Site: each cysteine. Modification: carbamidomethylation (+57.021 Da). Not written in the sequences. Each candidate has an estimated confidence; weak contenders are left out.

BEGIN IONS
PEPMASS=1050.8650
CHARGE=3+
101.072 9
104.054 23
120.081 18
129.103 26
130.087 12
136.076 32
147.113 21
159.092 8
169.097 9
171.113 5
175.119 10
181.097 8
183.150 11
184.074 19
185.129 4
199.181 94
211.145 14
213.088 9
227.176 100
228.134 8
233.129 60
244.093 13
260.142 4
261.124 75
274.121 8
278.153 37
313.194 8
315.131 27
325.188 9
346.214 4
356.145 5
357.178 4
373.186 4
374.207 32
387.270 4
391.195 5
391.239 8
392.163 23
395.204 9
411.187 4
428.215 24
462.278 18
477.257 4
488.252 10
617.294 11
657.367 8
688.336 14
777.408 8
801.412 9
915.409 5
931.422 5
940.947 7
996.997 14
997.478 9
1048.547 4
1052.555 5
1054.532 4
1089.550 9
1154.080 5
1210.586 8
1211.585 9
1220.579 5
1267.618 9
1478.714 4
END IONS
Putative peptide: ILMPYINEAIICLETGVGDRDSIDAIMK
Est. probability: 90%
Runners-up: none in contention
Mods: only the fixed ones | Precursor error: -2.5 ppm | Matched intensity: 68% | Protein: 3-hydroxybutyryl CoA dehydrogenase (NCU09553, Q7S2A8) | Protein positions: 225-252 | Taxon: Neurospora crassa | Precursor neutral mass: 3149.573 Da | Residues the ladder does not order: M3-I6, N7-I10, I11-V17, G18-D19, R20-D21, S22-D24
Ion assignments: 147.113 (y1); 278.153 (y2); 391.239 (y3); 462.278 (y4); 777.408 (y7); 1048.547 (y9); 1220.579 (y11); 996.997 (y18(2+)); 1210.586 (y22(2+)); 227.176 (b2); 129.103 (y1-H2O); 130.087 (y1-NH3); 260.142 (y2-H2O); 261.124 (y2-NH3); 374.207 (y3-NH3); 199.181 (a2); 185.129 (int. AI); 228.134 (int. IN); 244.093 (int. NE); 274.121 (int. IC); 315.131 (int. NEA); 357.178 (int. INE); 391.195 (int. YIN); 392.163 (int. MPY); 428.215 (int. INEA); 488.252 (int. PYIN); 617.294 (int. PYINE); 688.336 (int. PYINEA); 104.054 (Imm-M); 136.076 (Imm-Y)

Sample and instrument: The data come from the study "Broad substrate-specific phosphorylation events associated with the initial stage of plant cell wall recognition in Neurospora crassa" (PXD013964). The origin of the sample is Neurospora crassa. Experimental condition: strain: FGSC 2489; genotype: wild type; medium: Vogel's salts, pre-grown on 2% sucrose; treatment: D-xylose; dose: 2 mM; time: 2 minute. Proteins were cut into peptides with trypsin. Instrument for these spectra: Q Exactive.